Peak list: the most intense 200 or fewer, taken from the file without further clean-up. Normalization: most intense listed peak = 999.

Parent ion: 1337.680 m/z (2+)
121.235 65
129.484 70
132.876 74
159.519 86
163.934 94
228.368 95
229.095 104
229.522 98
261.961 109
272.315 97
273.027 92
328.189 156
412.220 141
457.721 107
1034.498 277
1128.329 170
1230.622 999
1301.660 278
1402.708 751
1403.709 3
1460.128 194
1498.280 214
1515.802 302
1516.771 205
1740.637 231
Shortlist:
#1 IVDVM[Oxidation]TQENLITAPVNTTLEEAEK 0.90
Formula: C114H192N28O43S | Calculated monoisotopic mass: 2673.3419 Da | Bonds covered: 6 of 23 | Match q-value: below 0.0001 | Species: Staphylococcus aureus | Residues whose order the peaks leave open: I1-D3, V4-L10, P14-V15, N16-K24
Interpreted peaks:
* 328.189 = b3
* 412.220 = int(PVNT)
* 1034.498 = y9
* 1230.622 = y11
* 1301.660 = y12
* 1402.708 = y13
* 1403.709 = y13 13C
* 1515.802 = y14

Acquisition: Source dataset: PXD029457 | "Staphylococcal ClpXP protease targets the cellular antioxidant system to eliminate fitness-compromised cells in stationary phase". Source species: Staphylococcus aureus. The study asks how Staphylococcus aureus maintains population fitness in stationary phase after growth with excess glucose, proposing that acetate-induced protein damage triggers ClpXP-dependent cell death by degrading antioxidant capacity. Proteomes of a clpP mutant and wild type were compared in stationary phase, with three biological replicates per group. Enzyme used for proteolysis: trypsin. Acquisition instrument: Orbitrap Fusion Lumos.